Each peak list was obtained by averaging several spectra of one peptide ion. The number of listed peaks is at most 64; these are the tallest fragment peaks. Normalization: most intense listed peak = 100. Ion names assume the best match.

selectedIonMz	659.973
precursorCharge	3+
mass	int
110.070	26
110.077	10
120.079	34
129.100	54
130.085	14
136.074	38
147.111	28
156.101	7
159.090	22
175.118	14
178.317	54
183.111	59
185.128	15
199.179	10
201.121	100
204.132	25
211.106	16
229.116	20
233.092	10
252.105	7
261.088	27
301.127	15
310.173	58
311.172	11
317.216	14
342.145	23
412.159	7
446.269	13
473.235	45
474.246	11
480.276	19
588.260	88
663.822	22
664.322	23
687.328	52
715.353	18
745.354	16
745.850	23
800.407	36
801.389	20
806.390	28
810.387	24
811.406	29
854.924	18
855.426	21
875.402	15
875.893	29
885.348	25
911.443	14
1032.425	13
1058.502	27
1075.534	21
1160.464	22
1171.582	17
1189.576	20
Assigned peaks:
| m/z | ion |
|---|---|
| 110.070 | imm(H) |
| 120.079 | imm(F) |
| 129.100 | y1-H2O |
| 130.085 | y1-NH3 |
| 136.074 | imm(Y) |
| 147.111 | y1 |
| 201.121 | a2 |
| 211.106 | b2-H2O |
| 229.116 | b2 |
| 233.092 | int(ME-CO) |
| 252.105 | int(HN) |
| 261.088 | int(ME) |
| 301.127 | int(YH) |
| 310.173 | y2 |
| 311.172 | y2+i |
| 342.145 | b3-H2O |
| 473.235 | y3 |
| 474.246 | y3+i |
| 588.260 | y4 |
| 663.822 | y10^2 |
| 664.322 | y10^2+i |
| 687.328 | y5 |
| 745.354 | y11^2 |
| 745.850 | y11^2+i |
| 800.407 | y6 |
| 885.348 | b7-H2O |
| 911.443 | y7-NH3 |
| 1058.502 | y8-NH3 |
| 1075.534 | y8 |
| 1160.464 | b9-H2O |
| 1189.576 | y9 |
Plausible peptides:
  EVMEYHNFQLVN[Deamidated]YYK - firm, 99%
PTMs: deamidation on N12; Intensity explained: 65%; Protein: Adenylosuccinate synthetase (purA, P0A7D4); Organism: Escherichia coli; Order not shown by the fragments: E1-V2, M3-E4, F8-Q9

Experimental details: Taxonomy: Escherichia coli. Precursors were fragmented using HCD.